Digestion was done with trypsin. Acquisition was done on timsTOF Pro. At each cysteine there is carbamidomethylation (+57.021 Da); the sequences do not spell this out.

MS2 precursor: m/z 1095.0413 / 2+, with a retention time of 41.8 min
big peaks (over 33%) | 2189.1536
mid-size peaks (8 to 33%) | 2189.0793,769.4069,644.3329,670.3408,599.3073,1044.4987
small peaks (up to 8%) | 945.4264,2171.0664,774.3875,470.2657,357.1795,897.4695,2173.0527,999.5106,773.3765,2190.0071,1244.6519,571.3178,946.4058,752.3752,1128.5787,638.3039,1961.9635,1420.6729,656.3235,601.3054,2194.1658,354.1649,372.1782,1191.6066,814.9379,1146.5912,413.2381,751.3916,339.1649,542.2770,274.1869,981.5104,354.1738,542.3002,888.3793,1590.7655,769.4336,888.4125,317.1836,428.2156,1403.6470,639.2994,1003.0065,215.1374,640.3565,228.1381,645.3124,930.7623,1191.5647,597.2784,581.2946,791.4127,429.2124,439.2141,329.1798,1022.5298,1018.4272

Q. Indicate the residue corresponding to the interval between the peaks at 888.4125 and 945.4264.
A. Observed 57.0139, residue mass 57.0215, matched to glycine (G).

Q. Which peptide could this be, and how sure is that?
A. NIELEAVQTFVGDEPGSEVR
Estimated confidence: 0.99

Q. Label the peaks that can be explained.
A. precursor at 2189.0793 | b7 at 769.4069 | y6 at 644.3329 | b6 at 670.3408 | b5 at 599.3073 | y10 at 1044.4987 | y9 at 945.4264 | b4 at 470.2657 | b3 at 357.1795 | b8 at 897.4695 | y7 at 773.3765 | b11 at 1244.6519 | b7-NH3 at 752.3752 | b10-NH3 at 1128.5787 | y12-NH3^2 at 638.3039 | y18 at 1961.9635 | y13 at 1420.6729 | int(ELE-H2O) at 354.1649 | int(ELE) at 372.1782 | int(LEAV) at 413.2381 | b7-H2O at 751.3916 | b3-H2O at 339.1649 | y2 at 274.1869 | y15 at 1590.7655 | y8 at 888.4125 | int(EAVQ) at 428.2156 | y13-NH3 at 1403.6470 | b2 at 228.1381 | y11 at 1191.5647 | b5-H2O at 581.2946 | a3 at 329.1798

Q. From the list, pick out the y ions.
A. y2, y6, y7, y8, y9, y10, y11, y13, y15 and y18.